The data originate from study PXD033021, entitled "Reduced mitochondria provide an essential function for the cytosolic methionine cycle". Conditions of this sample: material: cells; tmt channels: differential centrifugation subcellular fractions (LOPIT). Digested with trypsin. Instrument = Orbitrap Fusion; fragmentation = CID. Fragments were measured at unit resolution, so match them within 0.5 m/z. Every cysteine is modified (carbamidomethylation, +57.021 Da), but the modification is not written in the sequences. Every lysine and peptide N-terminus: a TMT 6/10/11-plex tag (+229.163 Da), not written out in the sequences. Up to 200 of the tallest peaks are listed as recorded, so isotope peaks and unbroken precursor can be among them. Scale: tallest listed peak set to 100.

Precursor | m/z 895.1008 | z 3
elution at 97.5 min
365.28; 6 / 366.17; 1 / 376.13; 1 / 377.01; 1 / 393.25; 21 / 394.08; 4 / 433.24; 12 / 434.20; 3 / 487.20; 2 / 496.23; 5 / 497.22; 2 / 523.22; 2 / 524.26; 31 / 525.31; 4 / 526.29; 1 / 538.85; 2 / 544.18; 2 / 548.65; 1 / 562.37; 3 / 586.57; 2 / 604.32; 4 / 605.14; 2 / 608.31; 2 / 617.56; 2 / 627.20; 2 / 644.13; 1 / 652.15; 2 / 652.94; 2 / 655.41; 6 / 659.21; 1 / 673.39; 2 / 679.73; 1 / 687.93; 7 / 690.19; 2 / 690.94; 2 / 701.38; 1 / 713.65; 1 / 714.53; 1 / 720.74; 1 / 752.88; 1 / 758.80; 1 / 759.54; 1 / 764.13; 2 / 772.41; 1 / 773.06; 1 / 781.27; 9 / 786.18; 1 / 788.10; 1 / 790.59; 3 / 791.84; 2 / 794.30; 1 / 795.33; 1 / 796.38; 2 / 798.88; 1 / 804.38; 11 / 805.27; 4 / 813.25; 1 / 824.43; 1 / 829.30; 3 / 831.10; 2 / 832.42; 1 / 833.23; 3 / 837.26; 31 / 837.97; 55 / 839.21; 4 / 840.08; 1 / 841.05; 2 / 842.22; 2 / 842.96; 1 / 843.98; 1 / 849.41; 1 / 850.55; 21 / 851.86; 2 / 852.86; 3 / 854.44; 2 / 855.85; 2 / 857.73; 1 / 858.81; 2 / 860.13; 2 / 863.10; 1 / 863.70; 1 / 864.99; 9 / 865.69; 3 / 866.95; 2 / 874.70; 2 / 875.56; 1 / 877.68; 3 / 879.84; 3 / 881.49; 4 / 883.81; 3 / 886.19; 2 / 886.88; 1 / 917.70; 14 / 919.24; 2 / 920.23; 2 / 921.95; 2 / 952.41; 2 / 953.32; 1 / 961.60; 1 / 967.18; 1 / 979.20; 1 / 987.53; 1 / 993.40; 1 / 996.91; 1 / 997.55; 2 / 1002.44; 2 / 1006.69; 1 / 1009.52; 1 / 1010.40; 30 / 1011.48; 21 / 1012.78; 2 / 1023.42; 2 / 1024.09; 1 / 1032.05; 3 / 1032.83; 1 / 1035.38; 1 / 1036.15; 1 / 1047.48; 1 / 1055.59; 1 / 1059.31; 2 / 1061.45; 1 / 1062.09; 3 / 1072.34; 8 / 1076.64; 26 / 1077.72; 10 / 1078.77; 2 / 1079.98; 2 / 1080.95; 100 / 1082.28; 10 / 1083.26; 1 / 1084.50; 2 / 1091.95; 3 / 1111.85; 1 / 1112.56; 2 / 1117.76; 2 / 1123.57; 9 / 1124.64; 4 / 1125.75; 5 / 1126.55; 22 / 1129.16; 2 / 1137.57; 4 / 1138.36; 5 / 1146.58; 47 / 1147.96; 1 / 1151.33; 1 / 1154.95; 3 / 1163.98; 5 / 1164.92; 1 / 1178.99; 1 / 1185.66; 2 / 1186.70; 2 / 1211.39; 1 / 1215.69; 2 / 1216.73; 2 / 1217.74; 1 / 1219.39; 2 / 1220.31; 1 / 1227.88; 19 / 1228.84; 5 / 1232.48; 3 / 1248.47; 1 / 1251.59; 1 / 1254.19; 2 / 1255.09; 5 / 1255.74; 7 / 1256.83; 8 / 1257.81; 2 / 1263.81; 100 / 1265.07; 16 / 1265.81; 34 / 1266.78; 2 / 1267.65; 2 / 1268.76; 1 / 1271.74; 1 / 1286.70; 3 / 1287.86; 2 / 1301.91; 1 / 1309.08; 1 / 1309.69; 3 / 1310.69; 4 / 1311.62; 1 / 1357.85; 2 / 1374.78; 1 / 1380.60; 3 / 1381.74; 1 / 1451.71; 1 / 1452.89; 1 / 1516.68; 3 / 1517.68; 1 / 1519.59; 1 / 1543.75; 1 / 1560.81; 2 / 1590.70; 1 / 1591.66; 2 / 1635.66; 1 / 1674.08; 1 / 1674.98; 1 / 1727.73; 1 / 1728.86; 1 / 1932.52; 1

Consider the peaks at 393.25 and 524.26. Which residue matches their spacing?
The residue mass of methionine (M) is 131.04, which matches the gap of 131.01.

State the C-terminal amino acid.
K, that is, lysine.

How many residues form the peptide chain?
The peptide is 18 residues long.

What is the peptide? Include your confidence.
YMPCNDLWAARPECQEGK
Reliability: 0.99

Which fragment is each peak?
y(2) +GK 433.24, y(3) +E 562.37, y(5) +CQ 850.55, y(7) +PE 1076.64, y(8) +R 1232.48, y(10)²⁺ +AA 687.93, y(11) +W 1560.81, y(12)²⁺ +L 837.26, y(15)²⁺ +CND 1032.05, y(16)²⁺ +P 1080.95, b(1) +Y 393.25, b(2) +M 524.26, b(4) +PC 781.27, b(6) +ND 1010.40, b(7) +L 1123.57, b(8) +W 1309.69, b(9) +A 1380.60, b(11)²⁺ +AR 804.38, b(12)²⁺ +P 852.86, b(13)²⁺ +E 917.70, a(1) 365.28, a(2) 496.23, b(1) isotope 394.08, y(2) isotope 434.20, b(2) isotope 525.31, b(6) isotope 1011.48, y(7) isotope 1077.72, b(7) isotope 1124.64, b(9) isotope 1381.74

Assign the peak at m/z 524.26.
m/z 524.26: b(2), the first 2 residues (YM), charge 1+.

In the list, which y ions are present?
y2, y3, y5, y7, y8, y10, y11, y12, y15 and y16.